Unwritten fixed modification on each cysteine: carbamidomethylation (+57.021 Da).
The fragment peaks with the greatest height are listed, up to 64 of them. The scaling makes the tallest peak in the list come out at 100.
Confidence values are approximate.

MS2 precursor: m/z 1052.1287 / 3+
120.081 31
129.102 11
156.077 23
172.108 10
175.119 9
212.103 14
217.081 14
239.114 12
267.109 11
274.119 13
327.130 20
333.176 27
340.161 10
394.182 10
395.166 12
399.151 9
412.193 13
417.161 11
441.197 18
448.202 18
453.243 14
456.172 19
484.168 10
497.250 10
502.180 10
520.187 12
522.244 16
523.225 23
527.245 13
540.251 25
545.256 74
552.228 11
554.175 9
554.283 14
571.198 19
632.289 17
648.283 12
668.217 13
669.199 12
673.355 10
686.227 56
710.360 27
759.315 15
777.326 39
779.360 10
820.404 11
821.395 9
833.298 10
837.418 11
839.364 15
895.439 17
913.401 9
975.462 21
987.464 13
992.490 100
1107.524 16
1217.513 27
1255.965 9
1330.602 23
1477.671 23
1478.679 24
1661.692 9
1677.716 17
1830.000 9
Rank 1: DTDSTKEPLDDLFPNDEDDPGQGIQQQH
ID confidence: 99%
Mods: none
Elemental formula: C131H196N36O55
Monoisotopic mass: 3153.3647 Da
Share of listed intensity explained: 75%
Cleavages seen: 15 of 27
Taxon: Homo sapiens
Peak annotations:
  120.081 imm(F)
  156.077 y1
  212.103 int(PN)
  217.081 b2
  267.109 y2-NH3
  327.130 int(PND)
  340.161 int(PGQG)
  394.182 y3-H2O
  395.166 y3-NH3
  412.193 y3
  441.197 int(PLDD)
  453.243 int(PGQGI)
  456.172 int(PNDE)
  502.180 b5-H2O
  520.187 b5
  522.244 y4-H2O
  523.225 y4-NH3
  540.251 y4
  545.256 y10-H2O^2
  554.283 int(PLDDL)
  571.198 int(PNDED)
  648.283 b6
  686.227 int(PNDEDD)
  710.360 y6
  759.315 b7-H2O
  777.326 b7
  779.360 b14-NH3^2
  821.395 y7-NH3
  839.364 y15^2
  895.439 y8
  975.462 y9-NH3
  987.464 b9
  992.490 y9
  1107.524 y10
  1217.513 b11
  1330.602 b12
  1477.671 b13
  1478.679 b13+i
  1677.716 y15

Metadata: Sample origin: Homo sapiens. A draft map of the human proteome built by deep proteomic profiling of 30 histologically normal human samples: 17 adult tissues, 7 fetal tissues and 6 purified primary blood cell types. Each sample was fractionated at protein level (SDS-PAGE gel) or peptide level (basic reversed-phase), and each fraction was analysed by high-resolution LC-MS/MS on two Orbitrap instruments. Recorded for this sample: clinical group: histologically normal; time: fetal; material: brain; extract: basic reversed-phase peptide fractionation; method: basic reversed-phase fractionation, LTQ Orbitrap Elite; fraction: 06. Fragmentation method: HCD.